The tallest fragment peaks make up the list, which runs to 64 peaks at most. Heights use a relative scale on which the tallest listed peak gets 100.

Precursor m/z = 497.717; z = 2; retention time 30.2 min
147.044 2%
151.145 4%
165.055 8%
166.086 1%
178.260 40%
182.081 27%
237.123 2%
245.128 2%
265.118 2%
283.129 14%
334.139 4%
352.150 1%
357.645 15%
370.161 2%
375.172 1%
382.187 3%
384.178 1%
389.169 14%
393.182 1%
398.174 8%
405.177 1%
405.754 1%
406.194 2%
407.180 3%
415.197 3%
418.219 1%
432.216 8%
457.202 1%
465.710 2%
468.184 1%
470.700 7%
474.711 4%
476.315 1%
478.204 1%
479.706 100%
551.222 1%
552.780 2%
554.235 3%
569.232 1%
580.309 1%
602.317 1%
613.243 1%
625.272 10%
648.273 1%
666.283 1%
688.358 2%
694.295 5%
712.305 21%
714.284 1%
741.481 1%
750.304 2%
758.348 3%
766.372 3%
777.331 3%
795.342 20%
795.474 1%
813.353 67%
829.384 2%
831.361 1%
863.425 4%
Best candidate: FPHGDASTY [near certain, 99%]
PTMs: none; Calculated mass: 993.4192 Da; Explained intensity: 42%; Backbone bonds with an ion: 6 of 8; Source protein: A-type potassium channel modulatory protein KCNIP1 (KCNIP1, Q9NZI2); Residues: 93-101; Order not shown by the fragments: F1-P2, G4-D5
Identified fragments:
147.044 2% <n/a>
151.145 4% <n/a>
165.055 8% <n/a>
166.086 1% <n/a>
178.260 40% <n/a>
182.081 27% <y1>
237.123 2% <n/a>
245.128 2% <b2>
265.118 2% <y2-18>
283.129 14% <y2>
334.139 4% <n/a>
352.150 1% <y3-18>
357.645 15% <n/a>
370.161 2% <y3>
375.172 1% <n/a>
382.187 3% <b3>
384.178 1% <n/a>
389.169 14% <n/a>
393.182 1% <n/a>
398.174 8% <b8-18^2>
405.177 1% <n/a>
405.754 1% <n/a>
406.194 2% <n/a>
407.180 3% <b8^2>
415.197 3% <n/a>
418.219 1% <n/a>
432.216 8% <n/a>
457.202 1% <n/a>
465.710 2% <n/a>
468.184 1% <n/a>
470.700 7% <n/a>
474.711 4% <n/a>
476.315 1% <n/a>
478.204 1% <internal-PHGDA>
479.706 100% <n/a>
551.222 1% <n/a>
552.780 2% <n/a>
554.235 3% <b5>
569.232 1% <n/a>
580.309 1% <n/a>
602.317 1% <n/a>
613.243 1% <y6>
625.272 10% <b6>
648.273 1% <n/a>
666.283 1% <n/a>
688.358 2% <n/a>
694.295 5% <b7-18>
712.305 21% <b7>
714.284 1% <n/a>
741.481 1% <n/a>
750.304 2% <y7>
758.348 3% <n/a>
766.372 3% <n/a>
777.331 3% <n/a>
795.342 20% <b8-18>
795.474 1% <n/a>
813.353 67% <b8>
829.384 2% <n/a>
831.361 1% <n/a>
863.425 4% <n/a>

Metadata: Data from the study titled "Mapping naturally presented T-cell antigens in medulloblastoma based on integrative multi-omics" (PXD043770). Sample origin: Homo sapiens. Experimental condition: material: brain tumor tissue; clinical group: medulloblastoma; extract: HLA class I immunoprecipitation (W6/32). The spectra come from peptides that were not subjected to protease digestion. Fragmentation by CID; spectra measured on Orbitrap Fusion Lumos.